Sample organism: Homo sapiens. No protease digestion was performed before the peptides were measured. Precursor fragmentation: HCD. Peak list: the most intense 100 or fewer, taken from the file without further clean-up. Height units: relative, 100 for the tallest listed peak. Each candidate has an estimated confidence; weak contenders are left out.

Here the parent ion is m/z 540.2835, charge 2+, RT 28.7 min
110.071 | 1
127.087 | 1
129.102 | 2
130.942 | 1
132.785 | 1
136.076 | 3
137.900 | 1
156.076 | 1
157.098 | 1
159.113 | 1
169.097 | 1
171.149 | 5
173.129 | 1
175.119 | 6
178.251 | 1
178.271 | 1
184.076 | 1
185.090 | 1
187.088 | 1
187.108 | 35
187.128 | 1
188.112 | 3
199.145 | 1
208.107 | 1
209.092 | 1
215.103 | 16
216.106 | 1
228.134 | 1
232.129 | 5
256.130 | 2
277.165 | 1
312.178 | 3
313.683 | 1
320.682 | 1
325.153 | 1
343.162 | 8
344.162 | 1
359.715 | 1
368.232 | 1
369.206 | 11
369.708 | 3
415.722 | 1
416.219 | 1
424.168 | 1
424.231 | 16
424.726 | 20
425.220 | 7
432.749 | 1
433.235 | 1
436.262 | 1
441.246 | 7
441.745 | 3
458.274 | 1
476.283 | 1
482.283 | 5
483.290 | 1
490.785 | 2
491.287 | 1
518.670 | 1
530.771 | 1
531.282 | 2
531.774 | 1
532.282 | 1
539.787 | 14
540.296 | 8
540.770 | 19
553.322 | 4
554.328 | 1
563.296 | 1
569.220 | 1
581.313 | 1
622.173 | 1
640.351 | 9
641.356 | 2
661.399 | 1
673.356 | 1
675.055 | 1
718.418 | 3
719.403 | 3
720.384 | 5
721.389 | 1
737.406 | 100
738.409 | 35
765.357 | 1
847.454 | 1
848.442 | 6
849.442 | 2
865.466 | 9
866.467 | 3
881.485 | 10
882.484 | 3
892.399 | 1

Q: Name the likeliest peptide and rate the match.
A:
1) DVQPSHQLR 0.99

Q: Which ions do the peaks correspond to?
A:
y1: 175.119
y4: 553.322
y4++: 277.165
y5: 640.351
y5++: 320.682
y6: 737.406
y6++: 369.206
y7: 865.466
y7++: 433.235
b2: 215.103
b3: 343.162
y6-H2O: 719.403
y6-NH3: 720.384
y7-H2O: 847.454
y7-NH3: 848.442
y7-H2O++: 424.231
y7-NH3++: 424.726
b3-H2O: 325.153
a2: 187.108
prec-H2O++: 531.282
prec-NH3++: 531.774
int PS-CO: 157.098
int PS: 185.090
int VQ: 228.134
int PSHQL: 563.296
imm. H: 110.071
a2 M+1: 188.112
b2 M+1: 216.106
b3 M+1: 344.162
y6++ M+1: 369.708
y4 M+1: 554.328
y5 M+1: 641.356
y6-NH3 M+1: 721.389
y6 M+1: 738.409
y7-NH3 M+1: 849.442
y7 M+1: 866.467

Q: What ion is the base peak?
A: Peak at m/z 737.406, assigned y6: the last 6 residues (PSHQLR), charge 1+.